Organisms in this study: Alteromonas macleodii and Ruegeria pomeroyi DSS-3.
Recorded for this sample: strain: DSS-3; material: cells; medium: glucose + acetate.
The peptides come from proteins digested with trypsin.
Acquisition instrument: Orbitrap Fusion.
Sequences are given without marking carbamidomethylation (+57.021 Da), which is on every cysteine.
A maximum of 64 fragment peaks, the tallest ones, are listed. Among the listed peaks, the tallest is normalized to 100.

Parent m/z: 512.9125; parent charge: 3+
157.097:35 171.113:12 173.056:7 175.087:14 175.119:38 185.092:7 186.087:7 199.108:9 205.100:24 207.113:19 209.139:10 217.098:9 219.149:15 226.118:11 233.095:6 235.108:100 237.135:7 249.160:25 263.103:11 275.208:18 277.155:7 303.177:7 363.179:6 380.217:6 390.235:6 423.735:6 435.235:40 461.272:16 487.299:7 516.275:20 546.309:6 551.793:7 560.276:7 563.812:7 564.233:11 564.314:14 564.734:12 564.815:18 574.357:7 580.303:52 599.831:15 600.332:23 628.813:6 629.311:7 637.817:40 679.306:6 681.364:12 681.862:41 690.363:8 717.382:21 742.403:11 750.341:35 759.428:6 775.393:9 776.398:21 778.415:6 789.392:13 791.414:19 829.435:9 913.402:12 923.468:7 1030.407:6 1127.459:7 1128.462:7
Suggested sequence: DFDGAGQSPTVMRR (confident, 99%)
Mods: none
Elemental formula: C63H101N21O22S
Monoisotopic mass: 1535.7151 Da
Explained intensity: 33%
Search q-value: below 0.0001
Source protein: YibQ protein (SPO2148, Q5LRI0)
Position in protein: 413-426
Neutral mass: 1535.716 Da
Order taken from the database: D1-F2, G6-Q7, P9-R13
Ions assigned:
157.097 35 none
171.113 12 none
173.056 7 none
175.087 14 none
175.119 38 y1
185.092 7 none
186.087 7 internal-GAG
199.108 9 none
205.100 24 none
207.113 19 none
209.139 10 none
217.098 9 none
219.149 15 none
226.118 11 none
233.095 6 none
235.108 100 a2
237.135 7 none
249.160 25 none
263.103 11 b2
275.208 18 none
277.155 7 none
303.177 7 none
363.179 6 none
380.217 6 y6 2+
390.235 6 none
423.735 6 y7 2+
435.235 40 none
461.272 16 none
487.299 7 none
516.275 20 y9 2+
546.309 6 none
551.793 7 y10 2+
560.276 7 none
563.812 7 none
564.233 11 none
564.314 14 none
564.734 12 none
564.815 18 none
574.357 7 none
580.303 52 y11 2+
599.831 15 none
600.332 23 none
628.813 6 y12-H2O 2+
629.311 7 y12-H2O 2+ iso1
637.817 40 y12 2+
679.306 6 none
681.364 12 none
681.862 41 none
690.363 8 none
717.382 21 none
742.403 11 y6-NH3
750.341 35 none
759.428 6 y6
775.393 9 none
776.398 21 none
778.415 6 none
789.392 13 none
791.414 19 none
829.435 9 y7-NH3
913.402 12 none
923.468 7 none
1030.407 6 none
1127.459 7 none
1128.462 7 none
Another precursor seems to contribute: LYAEDPYR/2 at m/z 513.75, with b2 277.155, y3 435.235, y5 679.306, y6 750.341, y7 913.402